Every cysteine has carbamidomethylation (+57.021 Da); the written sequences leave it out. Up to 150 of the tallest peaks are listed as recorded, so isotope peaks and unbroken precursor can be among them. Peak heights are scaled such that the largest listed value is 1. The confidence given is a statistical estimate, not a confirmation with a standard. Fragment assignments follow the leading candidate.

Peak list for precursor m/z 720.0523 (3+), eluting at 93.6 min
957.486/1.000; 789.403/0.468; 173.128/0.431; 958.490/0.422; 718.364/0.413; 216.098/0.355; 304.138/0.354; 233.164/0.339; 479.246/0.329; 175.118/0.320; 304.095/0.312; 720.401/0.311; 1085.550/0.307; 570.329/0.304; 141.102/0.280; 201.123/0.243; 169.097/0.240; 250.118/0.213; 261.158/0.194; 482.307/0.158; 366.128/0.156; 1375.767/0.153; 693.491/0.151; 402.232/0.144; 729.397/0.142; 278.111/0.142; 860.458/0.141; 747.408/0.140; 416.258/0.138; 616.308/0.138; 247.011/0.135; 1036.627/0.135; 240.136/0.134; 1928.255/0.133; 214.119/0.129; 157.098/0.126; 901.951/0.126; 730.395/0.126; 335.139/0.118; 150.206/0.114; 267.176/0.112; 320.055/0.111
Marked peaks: y10 957.486, y8 789.403, int(SL-CO) 173.128, y10 isotope 958.490, y7 718.364, b2 216.098, y10++ 479.246, y1 175.118, y12 1085.550, int(AP-CO) 141.102, int(SL) 201.123, int(AP) 169.097, b7-H2O 729.397, b7 747.408, y4 416.258, b6-H2O 616.308, int(NV) 214.119, int(VG) 157.098, b7-H2O isotope 730.395
Top hit: TNFSLAILNVGAPAAGMNAAVR [probable, 90%]
Modifications: none
Formula: C94H156N28O28S
Theoretical neutral mass: 2157.1365 Da
Share of listed intensity explained: 58%
Backbone bonds with an ion: 8 of 21
From protein: ATP-dependent 6-phosphofructokinase, liver type (PFKL, A1A4J1)
Taxon: Bos taurus
Observed mass: 2157.135 Da
Residues whose order the peaks leave open: T1-N2, F3-I7, L8-V10, G11-A12, P13-A14, G16-N18, A19-V21

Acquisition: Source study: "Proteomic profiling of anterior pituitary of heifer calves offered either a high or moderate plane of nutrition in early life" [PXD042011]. The sample was sourced from Bos taurus. Recorded for this sample: material: anterior pituitary; time: 21 weeks of age. Proteolysis: trypsin. The fragmentation method was HCD, and the measurements were made on Q Exactive HF.